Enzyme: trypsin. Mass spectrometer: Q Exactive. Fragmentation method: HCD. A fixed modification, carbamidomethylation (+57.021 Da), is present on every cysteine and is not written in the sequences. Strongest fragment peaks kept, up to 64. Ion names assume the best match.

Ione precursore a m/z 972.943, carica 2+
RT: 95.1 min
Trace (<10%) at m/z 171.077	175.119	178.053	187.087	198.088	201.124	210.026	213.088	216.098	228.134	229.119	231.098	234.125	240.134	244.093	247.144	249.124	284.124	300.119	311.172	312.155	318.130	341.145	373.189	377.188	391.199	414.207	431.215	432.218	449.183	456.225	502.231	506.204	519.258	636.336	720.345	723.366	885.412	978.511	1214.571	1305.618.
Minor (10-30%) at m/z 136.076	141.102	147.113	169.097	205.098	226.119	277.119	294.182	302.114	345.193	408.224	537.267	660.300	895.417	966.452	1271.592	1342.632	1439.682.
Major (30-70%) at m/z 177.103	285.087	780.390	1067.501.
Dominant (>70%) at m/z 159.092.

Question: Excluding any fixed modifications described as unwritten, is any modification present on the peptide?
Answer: The answer is no.

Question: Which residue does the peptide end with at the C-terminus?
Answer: The residue is lysine (K).

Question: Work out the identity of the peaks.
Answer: y1 = 147.113, y2 = 294.182, y3 = 408.224, y4 = 537.267, y5 = 636.336, y6 = 723.366, y7 = 780.390, y8 = 895.417, y9 = 966.452, y10 = 1067.501, y11 = 1214.571, y12 = 1271.592, y13 = 1342.632, y14 = 1439.682, y14++ = 720.345, b2 = 205.098, b4 = 506.204, y3-NH3 = 391.199, y4-H2O = 519.258, b2-H2O = 187.087, a2 = 177.103, PA-CO internal = 141.102, PA internal = 169.097, VE-CO internal = 201.124, DP internal = 213.088, EN-CO internal = 216.098, PAG internal = 226.119, VE internal = 229.119, EN internal = 244.093, FT internal = 249.124, DPA internal = 284.124, WD internal = 302.114, DPAG internal = 341.145, PAGF internal = 373.189, FWD internal = 449.183, Imm-W = 159.092

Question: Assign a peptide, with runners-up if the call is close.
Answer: GFWDPAGFTADGSVENFK [99%]

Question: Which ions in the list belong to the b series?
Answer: b2 and b4.

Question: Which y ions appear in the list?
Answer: y1, y2, y3, y4, y5, y6, y7, y8, y9, y10, y11, y12, y13 and y14.